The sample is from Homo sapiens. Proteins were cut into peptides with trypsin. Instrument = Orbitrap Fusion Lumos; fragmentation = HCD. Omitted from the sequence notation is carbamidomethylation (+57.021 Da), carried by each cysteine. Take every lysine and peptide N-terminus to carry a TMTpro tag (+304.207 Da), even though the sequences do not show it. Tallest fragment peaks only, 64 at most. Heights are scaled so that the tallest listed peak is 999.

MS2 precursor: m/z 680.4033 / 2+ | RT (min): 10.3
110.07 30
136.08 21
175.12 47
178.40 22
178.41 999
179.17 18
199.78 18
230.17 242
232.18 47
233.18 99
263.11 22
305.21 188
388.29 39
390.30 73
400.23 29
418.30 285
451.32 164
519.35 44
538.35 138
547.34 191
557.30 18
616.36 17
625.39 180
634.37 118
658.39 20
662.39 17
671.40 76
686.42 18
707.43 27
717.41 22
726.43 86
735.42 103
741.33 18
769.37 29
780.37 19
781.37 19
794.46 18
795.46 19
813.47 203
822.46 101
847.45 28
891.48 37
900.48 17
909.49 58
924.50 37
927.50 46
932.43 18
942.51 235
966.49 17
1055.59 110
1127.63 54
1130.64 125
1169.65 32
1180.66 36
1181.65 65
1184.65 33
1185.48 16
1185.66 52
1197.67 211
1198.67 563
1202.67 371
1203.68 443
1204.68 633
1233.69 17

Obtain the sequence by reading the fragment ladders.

Precursor m/z 680.4033 at 2+ works out to 1358.792 Da neutral mass.

Reading the y ions from the C-terminus, with water plus a proton (19.018) as the start:
y1 451.32: +432.30 = K(+304.21)
y2 538.35: +87.03 = S
y3 625.39: +87.04 = S
y4 726.43: +101.04 = T
y5 813.47: +87.04 = S
y6 942.51: +129.04 = E
From the end of the y ladder to the whole peptide (MH+): 417.29 = L/I with the terminal +304.21

Here is the b series, read from the N-terminus and starting from a proton (1.007):
b1 418.30: +417.29 = L/I with the terminal +304.21
b2 547.34: +129.04 = E
b3 634.37: +87.03 = S
b4 735.42: +101.05 = T
b5 822.46: +87.04 = S
b6 909.49: +87.03 = S
Remainder from the last b ion to MH+ minus water: 432.30 = K(+304.21)

Record: peptide LESTSSK, matched; mass 1358.790 Da, calculated. Note that the steps do not separate L from I.

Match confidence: 99%
Marked peaks: 305.21 -> intact tag, 390.30 -> a1, 418.30 -> b1, 451.32 -> y1, 519.35 -> a2, 538.35 -> y2, 547.34 -> b2, 616.36 -> b3-H2O, 625.39 -> y3, 634.37 -> b3, 671.40 -> precursor-H2O^2, 707.43 -> a4, 717.41 -> b4-H2O, 726.43 -> y4, 735.42 -> b4, 794.46 -> a5, 795.46 -> y5-H2O, 813.47 -> y5, 822.46 -> b5, 891.48 -> b6-H2O, 909.49 -> b6, 924.50 -> y6-H2O, 942.51 -> y6